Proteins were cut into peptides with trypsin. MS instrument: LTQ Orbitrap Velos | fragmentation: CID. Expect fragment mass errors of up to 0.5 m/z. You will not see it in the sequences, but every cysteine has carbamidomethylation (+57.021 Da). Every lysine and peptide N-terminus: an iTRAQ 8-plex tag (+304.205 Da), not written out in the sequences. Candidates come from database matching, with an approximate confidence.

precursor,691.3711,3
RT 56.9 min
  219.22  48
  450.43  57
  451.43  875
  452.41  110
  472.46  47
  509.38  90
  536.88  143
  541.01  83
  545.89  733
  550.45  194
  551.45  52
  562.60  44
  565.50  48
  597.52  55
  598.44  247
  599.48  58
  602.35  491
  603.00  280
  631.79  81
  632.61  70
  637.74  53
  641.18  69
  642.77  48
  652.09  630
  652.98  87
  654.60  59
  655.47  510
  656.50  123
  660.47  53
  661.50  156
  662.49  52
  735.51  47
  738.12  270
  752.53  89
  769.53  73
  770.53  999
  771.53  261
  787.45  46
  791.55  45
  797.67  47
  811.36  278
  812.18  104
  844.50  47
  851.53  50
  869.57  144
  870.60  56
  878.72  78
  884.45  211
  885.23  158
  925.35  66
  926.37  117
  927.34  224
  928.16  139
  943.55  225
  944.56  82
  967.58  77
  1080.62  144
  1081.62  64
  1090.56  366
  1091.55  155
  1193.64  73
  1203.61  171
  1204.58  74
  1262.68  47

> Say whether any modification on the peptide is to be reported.
Yes, oxidation on M7.

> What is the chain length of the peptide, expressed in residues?
Number of residues: 13.

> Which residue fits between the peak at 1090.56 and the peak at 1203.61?
Between the peaks lies a gap of 113.05, matching leucine or isoleucine (L/I), for which the residue mass is 113.08.

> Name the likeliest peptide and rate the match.
GFYDGVM[+15.9949]LVDGFK (prob. 99%)

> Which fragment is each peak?
451.43 → y1
598.44 → y2
655.47 → y3
770.53 → y4
869.57 → y5
565.50 → y7++
509.38 → b2
787.45 → b4
844.50 → b5
943.55 → b6
472.46 → b6++
1090.56 → b7
545.89 → b7++
1203.61 → b8
602.35 → b8++
652.09 → b9++
738.12 → b11++
811.36 → b12++
752.53 → y4-H2O
851.53 → y5-H2O
769.53 → b4-H2O
536.88 → b7-H2O++
452.41 → y1 13C
599.48 → y2 13C
656.50 → y3 13C
771.53 → y4 13C
870.60 → y5 13C
944.56 → b6 13C
1091.55 → b7 13C
1204.58 → b8 13C